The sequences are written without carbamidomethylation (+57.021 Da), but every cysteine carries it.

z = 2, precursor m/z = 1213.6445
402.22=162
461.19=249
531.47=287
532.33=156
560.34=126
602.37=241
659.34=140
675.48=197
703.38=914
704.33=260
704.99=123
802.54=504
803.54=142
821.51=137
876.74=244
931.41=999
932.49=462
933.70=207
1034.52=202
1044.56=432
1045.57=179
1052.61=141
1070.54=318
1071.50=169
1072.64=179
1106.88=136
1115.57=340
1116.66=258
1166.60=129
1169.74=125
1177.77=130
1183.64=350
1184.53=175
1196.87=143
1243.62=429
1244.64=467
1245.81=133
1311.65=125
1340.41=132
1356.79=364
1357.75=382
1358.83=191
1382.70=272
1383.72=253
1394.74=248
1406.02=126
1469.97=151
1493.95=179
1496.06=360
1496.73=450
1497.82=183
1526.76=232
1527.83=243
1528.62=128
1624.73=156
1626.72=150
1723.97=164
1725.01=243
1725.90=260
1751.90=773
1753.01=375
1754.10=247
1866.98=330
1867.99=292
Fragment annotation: y_4+ = 402.22, b_4+ = 461.19, y_5+ = 531.47, b_5+ = 560.34, y_6+ = 602.37, y_7+ = 703.38, y_7+ iso1 = 704.33, y_8+ = 802.54, y_8+ iso1 = 803.54, y_17++ = 876.74, y_9+ = 931.41, y_9+ iso1 = 932.49, y_10+ = 1044.56, y_10+ iso1 = 1045.57, b_10-H2O+ = 1052.61, b_10+ = 1070.54, b_10+ iso1 = 1071.50, y_21++ = 1106.88, y_11+ = 1115.57, y_11+ iso1 = 1116.66, b_11-NH3+ = 1166.60, b_11+ = 1183.64, b_11+ iso1 = 1184.53, y_12+ = 1243.62, b_12+ = 1311.65, y_13+ = 1356.79, y_13+ iso1 = 1357.75, b_13+ = 1382.70, b_13+ iso1 = 1383.72, y_15+ = 1526.76, y_15+ iso1 = 1527.83, b_15+ = 1624.73, b_16+ = 1723.97, y_17+ = 1751.90, y_17+ iso1 = 1753.01, y_18+ = 1866.98, y_18+ iso1 = 1867.99
Candidate: (ac)-ATFVVDPQGIIQAIEVTAEGIGR
Confidence in the match: medium

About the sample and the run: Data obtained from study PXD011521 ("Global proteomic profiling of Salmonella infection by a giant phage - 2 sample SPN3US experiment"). The enzyme used for digestion was trypsin. MS used: LTQ Orbitrap Velos. Low-resolution MS/MS; allow 0.5 m/z on fragment masses.